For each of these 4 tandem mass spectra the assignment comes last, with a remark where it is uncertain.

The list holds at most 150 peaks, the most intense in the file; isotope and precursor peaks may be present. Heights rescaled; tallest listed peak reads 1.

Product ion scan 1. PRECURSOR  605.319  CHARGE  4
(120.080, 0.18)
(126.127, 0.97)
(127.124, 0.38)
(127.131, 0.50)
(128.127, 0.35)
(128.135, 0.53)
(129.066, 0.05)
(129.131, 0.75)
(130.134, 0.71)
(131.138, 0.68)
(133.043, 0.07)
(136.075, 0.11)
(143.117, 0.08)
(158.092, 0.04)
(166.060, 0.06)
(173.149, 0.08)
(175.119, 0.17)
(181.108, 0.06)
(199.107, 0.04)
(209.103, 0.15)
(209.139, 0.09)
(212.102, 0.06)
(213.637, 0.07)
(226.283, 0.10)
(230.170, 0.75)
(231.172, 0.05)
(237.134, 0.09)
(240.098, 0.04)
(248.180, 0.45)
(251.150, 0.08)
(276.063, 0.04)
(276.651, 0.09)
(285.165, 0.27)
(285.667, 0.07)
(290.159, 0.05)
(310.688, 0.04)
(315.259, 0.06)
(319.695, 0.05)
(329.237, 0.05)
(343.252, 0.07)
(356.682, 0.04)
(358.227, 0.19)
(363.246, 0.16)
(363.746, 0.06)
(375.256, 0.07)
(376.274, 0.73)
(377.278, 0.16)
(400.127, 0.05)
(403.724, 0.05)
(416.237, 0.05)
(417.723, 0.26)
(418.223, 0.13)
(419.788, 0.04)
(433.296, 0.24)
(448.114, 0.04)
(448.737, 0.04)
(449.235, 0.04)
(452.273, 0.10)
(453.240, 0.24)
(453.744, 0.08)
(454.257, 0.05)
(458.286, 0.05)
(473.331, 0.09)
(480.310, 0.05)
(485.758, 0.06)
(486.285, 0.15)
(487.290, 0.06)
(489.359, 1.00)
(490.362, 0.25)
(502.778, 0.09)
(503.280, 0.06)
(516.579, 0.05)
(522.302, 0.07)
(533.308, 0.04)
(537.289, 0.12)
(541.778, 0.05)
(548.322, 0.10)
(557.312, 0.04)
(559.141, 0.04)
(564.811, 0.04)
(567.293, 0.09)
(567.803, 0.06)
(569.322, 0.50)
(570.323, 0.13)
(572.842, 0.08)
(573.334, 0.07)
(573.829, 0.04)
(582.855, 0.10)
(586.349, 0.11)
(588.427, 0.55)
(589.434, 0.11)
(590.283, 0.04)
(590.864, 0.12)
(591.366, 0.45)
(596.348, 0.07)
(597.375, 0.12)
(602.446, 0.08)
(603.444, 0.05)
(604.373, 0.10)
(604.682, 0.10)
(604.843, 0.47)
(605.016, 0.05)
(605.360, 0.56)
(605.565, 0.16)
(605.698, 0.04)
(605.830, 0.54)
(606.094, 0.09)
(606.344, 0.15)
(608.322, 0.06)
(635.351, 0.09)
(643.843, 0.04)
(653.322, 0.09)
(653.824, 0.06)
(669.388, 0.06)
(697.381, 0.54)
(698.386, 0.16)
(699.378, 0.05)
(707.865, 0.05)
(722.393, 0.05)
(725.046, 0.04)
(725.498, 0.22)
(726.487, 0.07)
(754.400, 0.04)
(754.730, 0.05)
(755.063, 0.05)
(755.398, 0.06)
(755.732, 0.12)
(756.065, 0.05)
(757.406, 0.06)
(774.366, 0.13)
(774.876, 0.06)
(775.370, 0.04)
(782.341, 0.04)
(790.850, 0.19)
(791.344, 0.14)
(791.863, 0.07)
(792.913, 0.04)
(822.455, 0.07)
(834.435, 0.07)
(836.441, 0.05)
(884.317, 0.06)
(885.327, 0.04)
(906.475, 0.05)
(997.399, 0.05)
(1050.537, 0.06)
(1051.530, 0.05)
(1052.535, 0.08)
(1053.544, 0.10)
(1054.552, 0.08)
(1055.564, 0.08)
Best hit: (tmt)-QQT(-h2o)QHAVEGDC(cam)DIHVLK(tmt), 0.90
From protein: Alpha-2-HS-glycoprotein (AHSG, P12763)
Protein positions: 104-120
Interpreted peaks: y1 = 376.274, y2 = 489.359, y3 = 588.427, y4++ = 363.246, y5++ = 419.788, y7++ = 557.312, y10++ = 707.865, y12++ = 792.913, b1 = 358.227, b2 = 486.285, b3 = 569.322, b4 = 697.381, b5 = 834.435, b5++ = 417.723, b6++ = 453.240, b7++ = 502.778, b8++ = 567.293, b10++ = 653.322, b12++ = 790.850, b12-NH3++ = 782.341, a2 = 458.286, a4 = 669.388, internal-HA-CO = 181.108, internal-HA = 209.103, internal-HV-CO = 209.139, internal-QT(-h2o) = 212.102, internal-HV = 237.134, internal-IH = 251.150, internal-DC(cam) = 276.063, internal-GDC(cam)D = 448.114, immonium C(cam) = 133.043, tag ion = 230.170, reporter = 126.127, reporter = 127.124, reporter = 127.131, reporter = 128.127, reporter = 128.135, reporter = 129.131, reporter = 130.134, reporter = 131.138, tag ion isotope = 231.172, y4++ isotope = 363.746, y1 isotope = 377.278, b5++ isotope = 418.223, b6++ isotope = 453.744, b2 isotope = 487.290, y2 isotope = 490.362, b7++ isotope = 503.280, b3 isotope = 570.323, y3 isotope = 589.434, b10++ isotope = 653.824, b4 isotope = 698.386

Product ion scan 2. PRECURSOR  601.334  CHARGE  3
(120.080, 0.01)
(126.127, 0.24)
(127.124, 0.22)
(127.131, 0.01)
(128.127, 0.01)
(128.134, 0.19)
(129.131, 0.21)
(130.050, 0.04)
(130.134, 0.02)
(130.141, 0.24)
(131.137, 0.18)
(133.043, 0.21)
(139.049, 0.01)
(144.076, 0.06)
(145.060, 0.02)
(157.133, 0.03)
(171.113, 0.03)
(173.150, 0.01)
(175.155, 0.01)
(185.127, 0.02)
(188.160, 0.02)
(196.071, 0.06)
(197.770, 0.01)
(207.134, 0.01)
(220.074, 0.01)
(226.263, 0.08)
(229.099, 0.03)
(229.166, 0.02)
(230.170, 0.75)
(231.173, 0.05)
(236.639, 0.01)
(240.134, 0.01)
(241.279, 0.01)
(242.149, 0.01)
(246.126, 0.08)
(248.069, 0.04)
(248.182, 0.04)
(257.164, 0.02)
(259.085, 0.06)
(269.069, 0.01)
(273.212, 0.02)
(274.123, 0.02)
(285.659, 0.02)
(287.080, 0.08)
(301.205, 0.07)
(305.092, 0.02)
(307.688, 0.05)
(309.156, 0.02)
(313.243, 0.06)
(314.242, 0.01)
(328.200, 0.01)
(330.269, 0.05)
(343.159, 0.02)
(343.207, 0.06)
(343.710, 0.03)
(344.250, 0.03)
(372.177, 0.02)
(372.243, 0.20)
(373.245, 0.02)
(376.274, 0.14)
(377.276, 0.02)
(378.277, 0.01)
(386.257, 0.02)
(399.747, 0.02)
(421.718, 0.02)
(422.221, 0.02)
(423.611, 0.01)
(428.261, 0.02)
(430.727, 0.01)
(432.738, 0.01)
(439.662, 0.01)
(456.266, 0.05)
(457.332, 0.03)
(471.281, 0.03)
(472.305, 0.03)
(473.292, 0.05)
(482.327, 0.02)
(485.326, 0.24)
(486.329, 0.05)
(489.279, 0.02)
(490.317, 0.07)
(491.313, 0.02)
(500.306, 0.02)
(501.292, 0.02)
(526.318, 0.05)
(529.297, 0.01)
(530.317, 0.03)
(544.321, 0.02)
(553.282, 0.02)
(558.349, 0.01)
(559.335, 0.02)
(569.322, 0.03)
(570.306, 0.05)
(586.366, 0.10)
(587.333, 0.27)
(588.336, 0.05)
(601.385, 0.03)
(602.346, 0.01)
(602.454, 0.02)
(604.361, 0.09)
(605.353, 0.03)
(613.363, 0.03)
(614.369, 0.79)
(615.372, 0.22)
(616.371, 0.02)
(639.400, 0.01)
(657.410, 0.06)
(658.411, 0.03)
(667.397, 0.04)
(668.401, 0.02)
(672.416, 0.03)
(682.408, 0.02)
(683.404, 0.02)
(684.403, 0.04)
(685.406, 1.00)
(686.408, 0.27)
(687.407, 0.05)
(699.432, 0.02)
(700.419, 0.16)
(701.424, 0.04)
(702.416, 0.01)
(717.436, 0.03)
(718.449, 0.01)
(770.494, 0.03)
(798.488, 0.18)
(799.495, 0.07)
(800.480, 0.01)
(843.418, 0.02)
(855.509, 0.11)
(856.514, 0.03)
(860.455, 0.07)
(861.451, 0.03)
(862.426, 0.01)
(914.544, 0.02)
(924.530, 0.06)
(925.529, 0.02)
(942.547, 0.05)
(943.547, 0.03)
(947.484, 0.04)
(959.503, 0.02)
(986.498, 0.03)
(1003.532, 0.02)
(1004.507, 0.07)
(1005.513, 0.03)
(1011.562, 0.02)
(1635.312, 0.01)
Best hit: (tmt)-AALEALGSC(cam)LN(-nh3)NK(tmt), 0.65; alternatively (tmt)-AALEALGSC(cam)LNN(-nh3)K(tmt), 0.10; alternatively other, 0.25
Interpreted peaks (best match): y1 = 376.274, y2 = 490.317, y3 = 587.333, y4 = 700.419, y5 = 860.455, y5++ = 430.727, y6 = 947.484, y7 = 1004.507, b1 = 301.205, b2 = 372.243, b3 = 485.326, b4 = 614.369, b5 = 685.406, b6 = 798.488, b7 = 855.509, b8 = 942.547, y2-H2O = 472.305, y2-NH3 = 473.292, y3-H2O = 569.322, y3-NH3 = 570.306, y3-NH3++ = 285.659, y4-H2O = 682.408, y5-NH3 = 843.418, y7-H2O = 986.498, b5-H2O = 667.397, b8-H2O = 924.530, a1 = 273.212, a2 = 344.250, a3 = 457.332, a5 = 657.410, a6 = 770.494, a8 = 914.544, internal-GS = 145.060, internal-AL-CO = 157.133, internal-LG = 171.113, internal-AL = 185.127, internal-SC(cam)-CO = 220.074, internal-ALG = 242.149, internal-C(cam)L-CO = 246.126, internal-SC(cam) = 248.069, internal-C(cam)L = 274.123, internal-GSC(cam)-H2O = 287.080, internal-GSC(cam) = 305.092, immonium C(cam) = 133.043, tag ion = 230.170, reporter = 126.127, reporter = 127.124, reporter = 127.131, reporter = 128.127, reporter = 128.134, reporter = 129.131, reporter = 130.134, reporter = 130.141, reporter = 131.137, tag ion isotope = 231.173, b2 isotope = 373.245, y1 isotope = 377.276, b3 isotope = 486.329, y3 isotope = 588.336, b4 isotope = 615.372, b4 2nd isotope = 616.371, a5 isotope = 658.411, b5-H2O isotope = 668.401, b5 isotope = 686.408, b5 2nd isotope = 687.407, y4 isotope = 701.424, b6 isotope = 799.495, b7 isotope = 856.514, b8-H2O isotope = 925.529, b8 isotope = 943.547, y7 isotope = 1005.513

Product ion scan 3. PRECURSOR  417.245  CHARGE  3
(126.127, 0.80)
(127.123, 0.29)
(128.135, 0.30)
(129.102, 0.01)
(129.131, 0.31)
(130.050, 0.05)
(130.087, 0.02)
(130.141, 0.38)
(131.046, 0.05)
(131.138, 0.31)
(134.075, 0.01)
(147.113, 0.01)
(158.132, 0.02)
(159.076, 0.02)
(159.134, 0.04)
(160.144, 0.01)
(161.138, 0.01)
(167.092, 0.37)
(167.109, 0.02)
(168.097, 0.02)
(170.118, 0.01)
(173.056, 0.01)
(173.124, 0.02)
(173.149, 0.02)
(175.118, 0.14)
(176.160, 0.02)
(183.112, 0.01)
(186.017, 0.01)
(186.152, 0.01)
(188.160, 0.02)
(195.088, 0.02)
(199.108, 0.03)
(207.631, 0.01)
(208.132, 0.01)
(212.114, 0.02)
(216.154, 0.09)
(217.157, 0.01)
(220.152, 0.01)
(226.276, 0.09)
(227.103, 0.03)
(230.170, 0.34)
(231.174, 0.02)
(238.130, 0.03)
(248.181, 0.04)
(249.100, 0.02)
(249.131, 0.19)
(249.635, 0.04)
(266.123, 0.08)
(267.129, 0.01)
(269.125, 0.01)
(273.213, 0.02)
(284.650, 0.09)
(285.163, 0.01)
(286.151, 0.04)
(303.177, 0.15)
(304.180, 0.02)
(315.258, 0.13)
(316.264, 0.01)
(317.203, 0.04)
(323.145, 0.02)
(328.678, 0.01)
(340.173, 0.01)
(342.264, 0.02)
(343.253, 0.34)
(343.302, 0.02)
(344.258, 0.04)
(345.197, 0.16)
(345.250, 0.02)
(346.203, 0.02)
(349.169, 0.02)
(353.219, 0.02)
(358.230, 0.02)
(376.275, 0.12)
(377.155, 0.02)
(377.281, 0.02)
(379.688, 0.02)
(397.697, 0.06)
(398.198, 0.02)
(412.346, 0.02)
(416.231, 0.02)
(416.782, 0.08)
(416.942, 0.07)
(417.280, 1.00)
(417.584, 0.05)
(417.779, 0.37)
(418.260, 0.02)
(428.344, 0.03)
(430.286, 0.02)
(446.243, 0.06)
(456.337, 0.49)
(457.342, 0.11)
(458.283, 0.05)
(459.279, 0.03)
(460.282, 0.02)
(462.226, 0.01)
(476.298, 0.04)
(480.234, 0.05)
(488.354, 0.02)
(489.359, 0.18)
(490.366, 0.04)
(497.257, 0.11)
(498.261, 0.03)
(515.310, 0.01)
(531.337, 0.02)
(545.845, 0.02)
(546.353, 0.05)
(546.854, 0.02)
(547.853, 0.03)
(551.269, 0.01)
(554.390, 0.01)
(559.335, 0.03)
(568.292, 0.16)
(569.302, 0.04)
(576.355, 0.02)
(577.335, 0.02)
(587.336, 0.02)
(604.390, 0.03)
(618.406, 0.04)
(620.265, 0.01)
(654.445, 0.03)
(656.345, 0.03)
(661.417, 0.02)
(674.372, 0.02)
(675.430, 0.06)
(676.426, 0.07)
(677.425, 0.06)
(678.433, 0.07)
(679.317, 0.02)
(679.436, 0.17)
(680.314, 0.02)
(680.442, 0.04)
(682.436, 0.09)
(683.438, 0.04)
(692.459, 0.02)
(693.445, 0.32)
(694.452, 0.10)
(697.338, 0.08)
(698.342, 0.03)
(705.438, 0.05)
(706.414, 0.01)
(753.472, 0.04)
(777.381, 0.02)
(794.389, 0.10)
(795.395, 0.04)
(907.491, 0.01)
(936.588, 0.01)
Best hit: (tmt)-ILPEAH(cam)QR, 0.90
From protein: Valine--tRNA ligase (VARS1, P26640)
Protein positions: 700-707
Interpreted peaks: y1 = 175.118, y2 = 303.177, y3 = 497.257, y3++ = 249.131, y4 = 568.292, y4++ = 284.650, y5 = 697.338, y5++ = 349.169, y6 = 794.389, y6++ = 397.697, b1 = 343.253, b2 = 456.337, b4 = 682.436, b5 = 753.472, y2-NH3 = 286.151, y3-NH3 = 480.234, y4-NH3 = 551.269, y5-H2O = 679.317, y5-NH3 = 680.314, a1 = 315.258, a2 = 428.344, tag ion = 230.170, reporter = 126.127, reporter = 127.123, reporter = 128.135, reporter = 129.131, reporter = 130.141, reporter = 131.138, tag ion isotope = 231.174, y3++ isotope = 249.635, y2 isotope = 304.180, a1 isotope = 316.264, b1 isotope = 344.258, y6++ isotope = 398.198, b2 isotope = 457.342, y3 isotope = 498.261, b4 isotope = 683.438, y5 isotope = 698.342, y6 isotope = 795.395

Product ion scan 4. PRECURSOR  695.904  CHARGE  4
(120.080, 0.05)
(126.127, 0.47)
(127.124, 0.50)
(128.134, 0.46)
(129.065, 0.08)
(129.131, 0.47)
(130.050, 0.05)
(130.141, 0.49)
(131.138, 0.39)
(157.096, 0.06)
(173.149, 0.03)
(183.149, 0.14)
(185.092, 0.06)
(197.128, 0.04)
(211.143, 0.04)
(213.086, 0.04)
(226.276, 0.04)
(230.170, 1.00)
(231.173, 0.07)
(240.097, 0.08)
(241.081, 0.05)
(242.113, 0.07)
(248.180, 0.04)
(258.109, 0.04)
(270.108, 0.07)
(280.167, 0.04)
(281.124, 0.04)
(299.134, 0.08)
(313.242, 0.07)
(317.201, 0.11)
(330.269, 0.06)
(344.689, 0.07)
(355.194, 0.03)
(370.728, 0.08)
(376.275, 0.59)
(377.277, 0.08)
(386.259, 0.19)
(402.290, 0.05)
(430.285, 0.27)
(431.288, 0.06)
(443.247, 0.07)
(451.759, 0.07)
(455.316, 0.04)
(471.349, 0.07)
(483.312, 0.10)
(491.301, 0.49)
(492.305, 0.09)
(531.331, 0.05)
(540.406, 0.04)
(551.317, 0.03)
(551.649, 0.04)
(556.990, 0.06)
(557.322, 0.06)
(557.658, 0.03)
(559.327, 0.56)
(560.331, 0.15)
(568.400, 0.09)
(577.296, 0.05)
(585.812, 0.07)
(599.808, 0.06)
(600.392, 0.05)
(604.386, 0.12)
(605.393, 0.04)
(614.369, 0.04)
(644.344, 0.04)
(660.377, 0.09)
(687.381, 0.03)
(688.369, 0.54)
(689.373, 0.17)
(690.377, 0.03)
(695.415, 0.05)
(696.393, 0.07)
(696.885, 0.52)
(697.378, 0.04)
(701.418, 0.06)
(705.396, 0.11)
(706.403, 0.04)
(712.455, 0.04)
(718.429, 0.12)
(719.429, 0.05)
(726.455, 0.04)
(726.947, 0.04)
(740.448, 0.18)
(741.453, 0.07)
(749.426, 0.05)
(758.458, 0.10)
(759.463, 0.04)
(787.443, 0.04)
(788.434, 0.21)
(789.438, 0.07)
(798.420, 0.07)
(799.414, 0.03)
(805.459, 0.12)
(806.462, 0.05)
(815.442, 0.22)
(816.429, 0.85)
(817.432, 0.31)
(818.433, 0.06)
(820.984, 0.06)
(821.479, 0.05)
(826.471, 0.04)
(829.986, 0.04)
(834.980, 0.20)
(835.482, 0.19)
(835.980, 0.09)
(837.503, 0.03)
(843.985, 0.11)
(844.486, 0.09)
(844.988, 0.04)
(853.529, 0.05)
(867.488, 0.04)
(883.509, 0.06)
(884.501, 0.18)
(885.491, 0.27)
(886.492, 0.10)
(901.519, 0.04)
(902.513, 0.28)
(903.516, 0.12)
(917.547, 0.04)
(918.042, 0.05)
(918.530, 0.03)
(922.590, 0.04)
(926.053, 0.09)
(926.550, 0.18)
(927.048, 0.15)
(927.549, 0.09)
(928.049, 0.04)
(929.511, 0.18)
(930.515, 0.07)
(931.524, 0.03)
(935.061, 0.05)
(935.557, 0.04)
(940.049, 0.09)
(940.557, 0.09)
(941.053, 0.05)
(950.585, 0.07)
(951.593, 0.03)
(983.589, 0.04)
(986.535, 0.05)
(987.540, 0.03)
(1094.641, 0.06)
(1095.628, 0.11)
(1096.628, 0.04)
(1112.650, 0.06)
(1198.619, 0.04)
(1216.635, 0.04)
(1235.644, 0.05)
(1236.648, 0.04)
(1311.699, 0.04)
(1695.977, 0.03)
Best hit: (tmt)-SIEEQLGT(-h2o)EIK(tmt)PIPSNIDK(tmt), 0.65; alternatively (tmt)-SIEEQLGTE(-h2o)IK(tmt)PIPSNIDK(tmt), 0.20
From protein: Probable ATP-dependent RNA helicase DDX6 (DDX6, P26196)
Protein positions: 448-466
Interpreted peaks (best match): y1 = 376.275, y2 = 491.301, y3 = 604.386, y4 = 718.429, y5 = 805.459, y6 = 902.513, y6++ = 451.759, y8 = 1112.650, y13++ = 926.550, b1 = 317.201, b2 = 430.285, b3 = 559.327, b4 = 688.369, b5 = 816.429, b6 = 929.511, b7 = 986.535, b9 = 1198.619, b10 = 1311.699, b11++ = 834.980, b12++ = 883.509, b13++ = 940.049, y5-H2O = 787.443, y5-NH3 = 788.434, y6-H2O = 884.501, y6-NH3 = 885.491, y6-NH3++ = 443.247, y8-H2O = 1094.641, y8-NH3 = 1095.628, y9-H2O++ = 726.455, y9-NH3++ = 726.947, y13-H2O++ = 917.547, y13-NH3++ = 918.042, b5-H2O = 798.420, b11-NH3++ = 826.471, a2 = 402.290, a3 = 531.331, a4 = 660.377, a6 = 901.519, internal-PS-CO = 157.096, internal-PI-CO = 183.149, internal-PS = 185.092, internal-PI = 211.143, internal-T(-h2o)E = 213.086, internal-EQ-H2O = 240.097, internal-EQ = 258.109, internal-GT(-h2o)E = 270.108, internal-PSN-H2O = 281.124, internal-PSN = 299.134, internal-K(tmt)P = 455.316, internal-IK(tmt) = 471.349, internal-IK(tmt)P = 568.400, internal-EIK(tmt) = 600.392, tag ion = 230.170, reporter = 126.127, reporter = 127.124, reporter = 128.134, reporter = 129.131, reporter = 130.141, reporter = 131.138, tag ion isotope = 231.173, y1 isotope = 377.277, b2 isotope = 431.288, y2 isotope = 492.305, b3 isotope = 560.331, y3 isotope = 605.393, b4 isotope = 689.373, b4 2nd isotope = 690.377, y4 isotope = 719.429, y5-NH3 isotope = 789.438, y5 isotope = 806.462, b5 isotope = 817.432, b5 2nd isotope = 818.433, b11++ isotope = 835.482, b11++ 2nd isotope = 835.980, y6-NH3 isotope = 886.492, y6 isotope = 903.516, y13++ isotope = 927.048, y13++ 2nd isotope = 927.549, y13++ 3rd isotope = 928.049, b6 isotope = 930.515, b6 2nd isotope = 931.524, b13++ isotope = 940.557, b13++ 2nd isotope = 941.053, b7 isotope = 987.540, y8-NH3 isotope = 1096.628

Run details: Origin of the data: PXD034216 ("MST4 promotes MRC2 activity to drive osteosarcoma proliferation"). This one is from Homo sapiens. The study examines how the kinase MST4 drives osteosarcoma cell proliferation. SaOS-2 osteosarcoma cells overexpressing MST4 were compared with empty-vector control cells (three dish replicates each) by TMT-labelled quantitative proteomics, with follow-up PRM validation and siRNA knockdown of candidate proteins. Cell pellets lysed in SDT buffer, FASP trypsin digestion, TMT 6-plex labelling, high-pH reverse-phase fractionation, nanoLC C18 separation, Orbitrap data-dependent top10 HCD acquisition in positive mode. Sample details: strain: SaOS-2; material: osteosarcoma cells; tmt mix: MST4 overexpression and empty vector control, three replicates each. The protease here was trypsin. Run on Orbitrap Fusion, fragmented with HCD.